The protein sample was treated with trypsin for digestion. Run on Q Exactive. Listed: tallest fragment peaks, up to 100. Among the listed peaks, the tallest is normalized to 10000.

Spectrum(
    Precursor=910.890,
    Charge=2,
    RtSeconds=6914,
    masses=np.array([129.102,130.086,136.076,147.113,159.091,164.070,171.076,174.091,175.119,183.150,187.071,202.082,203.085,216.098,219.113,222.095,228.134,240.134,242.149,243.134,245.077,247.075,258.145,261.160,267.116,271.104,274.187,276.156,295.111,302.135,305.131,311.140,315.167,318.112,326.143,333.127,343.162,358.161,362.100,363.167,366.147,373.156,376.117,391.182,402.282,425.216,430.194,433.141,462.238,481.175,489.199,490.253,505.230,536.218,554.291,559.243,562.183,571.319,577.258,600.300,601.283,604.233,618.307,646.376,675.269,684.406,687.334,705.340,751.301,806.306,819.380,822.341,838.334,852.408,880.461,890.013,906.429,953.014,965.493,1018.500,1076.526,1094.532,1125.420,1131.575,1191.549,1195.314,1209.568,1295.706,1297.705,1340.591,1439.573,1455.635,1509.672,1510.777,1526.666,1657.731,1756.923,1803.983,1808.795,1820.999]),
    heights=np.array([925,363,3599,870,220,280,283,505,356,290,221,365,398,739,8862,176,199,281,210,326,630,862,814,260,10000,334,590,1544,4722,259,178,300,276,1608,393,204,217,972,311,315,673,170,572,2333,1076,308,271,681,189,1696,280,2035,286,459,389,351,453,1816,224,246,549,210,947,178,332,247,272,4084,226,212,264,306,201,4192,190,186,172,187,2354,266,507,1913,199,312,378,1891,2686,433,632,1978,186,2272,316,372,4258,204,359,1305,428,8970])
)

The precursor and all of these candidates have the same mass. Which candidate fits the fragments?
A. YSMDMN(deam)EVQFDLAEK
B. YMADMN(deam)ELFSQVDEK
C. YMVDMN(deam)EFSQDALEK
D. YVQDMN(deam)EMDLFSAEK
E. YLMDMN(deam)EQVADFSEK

Which one? B, YMADMN(deam)ELFSQVDEK. The counts of b and y ions that match are 3 for A, 17 for B, 5 for C, 3 for D and 3 for E.

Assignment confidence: very high
Labelled peaks:
y1-H2O	129.102
y1-NH3	130.086
immonium Y	136.076
y1	147.113
int(AD)	187.071
int(MA)	203.085
int(SQ)	216.098
int(QV)	228.134
int(EL)	243.134
int(N(deam)E)	245.077
int(DM)	247.075
y2-H2O	258.145
int(LF)	261.160
a2	267.116
y2	276.156
b2	295.111
int(SQV)	315.167
int(MAD)	318.112
int(QVD)	343.162
int(N(deam)EL)	358.161
int(DMN(deam))	362.100
int(FSQ)	363.167
b3	366.147
int(MN(deam)E)	376.117
y3	391.182
int(SQVD)	430.194
int(ADMN(deam))	433.141
int(FSQV)	462.238
b4	481.175
int(MN(deam)EL)	489.199
y4	490.253
int(N(deam)ELF)	505.230
y5-H2O	600.300
y5-NH3	601.283
y5	618.307
y6-H2O	687.334
y6	705.340
y7	852.408
y8	965.493
y9-H2O	1076.526
y9	1094.532
y10-H2O	1191.549
y10	1209.568
y11	1340.591
y12	1455.635
y13	1526.666
y14	1657.731